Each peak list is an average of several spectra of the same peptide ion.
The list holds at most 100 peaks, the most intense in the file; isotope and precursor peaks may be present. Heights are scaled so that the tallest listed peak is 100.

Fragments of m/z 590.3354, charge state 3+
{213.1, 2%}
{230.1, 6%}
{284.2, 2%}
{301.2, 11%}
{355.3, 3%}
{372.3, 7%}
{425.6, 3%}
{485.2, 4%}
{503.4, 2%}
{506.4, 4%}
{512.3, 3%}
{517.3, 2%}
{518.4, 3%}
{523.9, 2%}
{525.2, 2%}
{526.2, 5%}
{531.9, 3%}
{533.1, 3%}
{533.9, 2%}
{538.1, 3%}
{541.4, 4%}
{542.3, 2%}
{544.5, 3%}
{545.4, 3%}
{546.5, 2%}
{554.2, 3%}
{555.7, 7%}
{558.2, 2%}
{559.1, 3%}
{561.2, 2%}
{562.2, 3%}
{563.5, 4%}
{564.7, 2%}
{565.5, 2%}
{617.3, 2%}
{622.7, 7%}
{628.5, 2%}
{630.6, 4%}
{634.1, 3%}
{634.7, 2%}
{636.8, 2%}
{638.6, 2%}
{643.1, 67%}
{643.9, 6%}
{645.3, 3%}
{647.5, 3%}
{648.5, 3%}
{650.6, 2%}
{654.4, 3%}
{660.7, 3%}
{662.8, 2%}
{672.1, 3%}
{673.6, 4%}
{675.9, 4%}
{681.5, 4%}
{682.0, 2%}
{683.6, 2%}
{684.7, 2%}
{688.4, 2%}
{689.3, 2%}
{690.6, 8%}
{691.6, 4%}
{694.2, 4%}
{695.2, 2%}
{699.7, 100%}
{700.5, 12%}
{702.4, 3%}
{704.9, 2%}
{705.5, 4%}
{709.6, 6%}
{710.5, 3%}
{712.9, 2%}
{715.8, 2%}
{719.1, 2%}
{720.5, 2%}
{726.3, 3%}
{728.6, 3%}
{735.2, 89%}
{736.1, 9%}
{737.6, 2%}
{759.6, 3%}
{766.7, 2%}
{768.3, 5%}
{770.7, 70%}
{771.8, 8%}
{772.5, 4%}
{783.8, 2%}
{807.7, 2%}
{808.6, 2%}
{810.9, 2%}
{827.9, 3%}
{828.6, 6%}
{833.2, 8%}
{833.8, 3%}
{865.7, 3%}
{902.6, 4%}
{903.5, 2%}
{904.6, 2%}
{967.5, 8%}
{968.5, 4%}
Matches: {"NDAAIENAALIGITVRK": 0.99}
Mods: none | Formula: C76H133N23O25 | Calculated monoisotopic mass: 1767.9843 Da | Bonds covered: 5 of 16 | Protein: Putative proline--tRNA ligase C19C7.06 (prs1, O60155) | Organism: Schizosaccharomyces pombe | Residues the ladder does not order: N1-D2, E6-I13, T14-K17
Matched peaks: {"503.4": "y4+", "643.1": "y12++", "699.7": "y13++ +I", "735.2": "y14++ +A", "770.7": "y15++ +A", "230.1": "b2+ +ND", "301.2": "b3+ +A", "372.3": "b4+ +A"}

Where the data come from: The sample was prepared from Schizosaccharomyces pombe. Fragmentation: CID. Fragment m/z values are accurate only to about 0.5.